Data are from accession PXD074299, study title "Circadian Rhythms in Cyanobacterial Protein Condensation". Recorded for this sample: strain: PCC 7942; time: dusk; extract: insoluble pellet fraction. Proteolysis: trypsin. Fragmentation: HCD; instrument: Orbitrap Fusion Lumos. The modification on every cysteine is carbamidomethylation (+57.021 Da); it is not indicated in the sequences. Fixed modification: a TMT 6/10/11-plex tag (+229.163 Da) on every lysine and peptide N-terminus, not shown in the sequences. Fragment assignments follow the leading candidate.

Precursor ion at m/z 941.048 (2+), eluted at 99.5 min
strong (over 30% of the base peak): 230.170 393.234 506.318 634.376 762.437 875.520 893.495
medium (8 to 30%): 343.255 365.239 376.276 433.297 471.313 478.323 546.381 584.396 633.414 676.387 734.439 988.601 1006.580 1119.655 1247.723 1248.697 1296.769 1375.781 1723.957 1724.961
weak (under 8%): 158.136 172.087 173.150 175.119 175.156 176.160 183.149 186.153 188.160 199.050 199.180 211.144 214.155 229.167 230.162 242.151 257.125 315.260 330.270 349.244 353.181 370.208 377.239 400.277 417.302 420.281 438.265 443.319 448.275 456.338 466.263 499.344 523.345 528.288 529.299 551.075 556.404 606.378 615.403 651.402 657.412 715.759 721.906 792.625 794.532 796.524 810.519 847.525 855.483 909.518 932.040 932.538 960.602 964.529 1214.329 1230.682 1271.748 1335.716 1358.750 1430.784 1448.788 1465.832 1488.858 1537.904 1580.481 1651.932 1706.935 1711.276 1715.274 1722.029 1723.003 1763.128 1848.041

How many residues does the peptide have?
A total of 12 residues.

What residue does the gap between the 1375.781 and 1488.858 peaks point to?
A residue mass of 113.084, that of leucine or isoleucine (L/I), matches the observed gap of 113.077.

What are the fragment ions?
376.276 y1 +K
433.297 y2 +G
546.381 y3 +L
633.414 y4 +S
893.495 y6 +ME
1006.580 y7 +I
1247.723 y9 +QL
1375.781 y10 +Q
1488.858 y11 +L
393.234 b1 +Y
506.318 b2 +L
634.376 b3 +Q
762.437 b4 +Q
875.520 b5 +L
988.601 b6 +I
1248.697 b8 +ME
1335.716 b9 +S
615.403 y4-H2O
1358.750 y10-NH3
1230.682 b8-H2O
1430.784 b10-H2O
365.239 a1
478.323 a2
606.378 a3
734.439 a4
847.525 a5
960.602 a6
932.040 precursor-H2O(2+)
932.538 precursor-NH3(2+)
214.155 int. LQ-CO
242.151 int. LQ
257.125 int. QQ
370.208 int. LQQ
230.170 whole tag

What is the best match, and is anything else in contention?
YLQQLIMESLGK (secure, 99%)

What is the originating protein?
Glucose-6-phosphate isomerase (pgi, Q31LL0), residues 315 to 326.

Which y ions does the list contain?
y1, y2, y3, y4, y6, y7, y9, y10 and y11.

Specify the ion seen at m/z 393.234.
What appears at m/z 393.234 is b1, namely the first residue (Y), charge 1+.